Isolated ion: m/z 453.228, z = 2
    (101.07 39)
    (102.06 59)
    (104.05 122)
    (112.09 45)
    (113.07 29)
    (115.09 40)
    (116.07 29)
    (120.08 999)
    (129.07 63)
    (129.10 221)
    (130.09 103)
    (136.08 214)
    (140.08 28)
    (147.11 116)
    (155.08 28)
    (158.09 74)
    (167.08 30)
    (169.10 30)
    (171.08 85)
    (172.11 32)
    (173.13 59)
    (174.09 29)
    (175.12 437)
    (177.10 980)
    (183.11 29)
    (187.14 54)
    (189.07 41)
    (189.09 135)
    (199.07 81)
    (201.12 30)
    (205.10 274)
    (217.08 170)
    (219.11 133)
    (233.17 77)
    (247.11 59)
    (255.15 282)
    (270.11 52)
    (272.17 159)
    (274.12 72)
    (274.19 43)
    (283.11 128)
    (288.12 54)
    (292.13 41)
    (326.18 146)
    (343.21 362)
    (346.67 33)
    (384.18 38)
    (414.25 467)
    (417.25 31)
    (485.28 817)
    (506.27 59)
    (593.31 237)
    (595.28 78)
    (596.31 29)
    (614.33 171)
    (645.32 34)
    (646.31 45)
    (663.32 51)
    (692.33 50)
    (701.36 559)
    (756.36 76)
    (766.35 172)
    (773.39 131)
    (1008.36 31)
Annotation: 175.12 [y1+ +R], 272.17 [y2+ +P], 343.21 [y3+ +A], 414.25 [y4+ +A], 485.28 [y5+ +A], 614.33 [y6+ +E], 701.36 [y7+ +S], 205.10 [b2+ +GF], 292.13 [b3+ +S], 158.09 [y1-NH3+], 255.15 [y2-NH3+], 326.18 [y3-NH3+], 596.31 [y6-H2O+], 274.12 [b3-H2O+], 177.10 [a2+], 169.10 [AP internal], 189.09 [SE-CO internal], 199.07 [SE-H2O internal], 217.08 [SE internal], 270.11 [SEA-H2O internal], 288.12 [SEA internal], 102.06 [imm(E)], 112.09 [imm(R-NH3)], 120.08 [imm(F)]
ID: GFSEAAAPR [0.99]
Molecular formula: C39H60N12O13
Explained intensity: 69%
Bond coverage: 7 of 8
Protein match: Condensin-2 complex subunit G2 (NCAPG2, Q86XI2)
Location: 812-820
Organism: Homo sapiens
Measured neutral mass: 904.441 Da

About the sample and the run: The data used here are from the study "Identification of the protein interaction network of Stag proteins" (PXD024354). The sample was sourced from Homo sapiens. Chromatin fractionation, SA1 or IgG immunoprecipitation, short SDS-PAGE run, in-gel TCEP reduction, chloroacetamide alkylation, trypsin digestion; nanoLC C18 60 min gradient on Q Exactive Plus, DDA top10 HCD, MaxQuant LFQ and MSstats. Recorded for this sample: strain: HCT116 RAD21-mAID-mClover OsTIR1; material: chromatin-bound protein immunoprecipitate. The sample was digested using trypsin. These are deconvoluted peaks, so an ion of higher charge, the precursor included, can appear at its 1+ m/z.